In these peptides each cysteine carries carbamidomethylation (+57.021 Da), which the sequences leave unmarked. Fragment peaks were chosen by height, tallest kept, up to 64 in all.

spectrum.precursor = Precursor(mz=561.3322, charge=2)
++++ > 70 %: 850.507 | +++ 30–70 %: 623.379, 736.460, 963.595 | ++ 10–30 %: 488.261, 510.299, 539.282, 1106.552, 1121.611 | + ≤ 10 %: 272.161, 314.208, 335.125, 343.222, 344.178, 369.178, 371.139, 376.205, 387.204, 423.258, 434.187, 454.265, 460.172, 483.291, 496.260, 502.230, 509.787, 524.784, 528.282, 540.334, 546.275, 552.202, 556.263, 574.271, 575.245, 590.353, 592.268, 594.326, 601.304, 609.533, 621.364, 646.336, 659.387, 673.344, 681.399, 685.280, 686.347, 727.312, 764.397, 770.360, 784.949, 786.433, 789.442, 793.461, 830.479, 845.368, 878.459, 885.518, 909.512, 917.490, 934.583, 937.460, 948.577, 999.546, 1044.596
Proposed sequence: SALNILSLYK (probable, 95%)
Mods: none
Chemical formula: C52H88N12O15
Calculated monoisotopic mass: 1120.6492 Da
Error: +0.6 ppm
Observed mass: 1120.650 Da
Assigned peaks: 850.51: y7, 623.38: y5, 963.60: y8, 736.46: y6, 510.30: y4, 272.16: b3, 314.21: ILS internal, 423.26: y3, 681.40: b7-H2O, 369.18: b4-NH3

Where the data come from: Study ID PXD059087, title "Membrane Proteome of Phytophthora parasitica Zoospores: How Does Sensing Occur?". Source organism: Phytophthora nicotianae. The sample: material: zoospore flagella membrane fraction; time: zoospore stage; medium: V8 liquid medium, then 2% water agar for 7 days, zoospores released in water; extract: membrane-enriched (Mem-PER), SDS-PAGE gel band in-gel tryptic digest. The peptides come from proteins digested with trypsin. Which instrument? timsTOF Pro.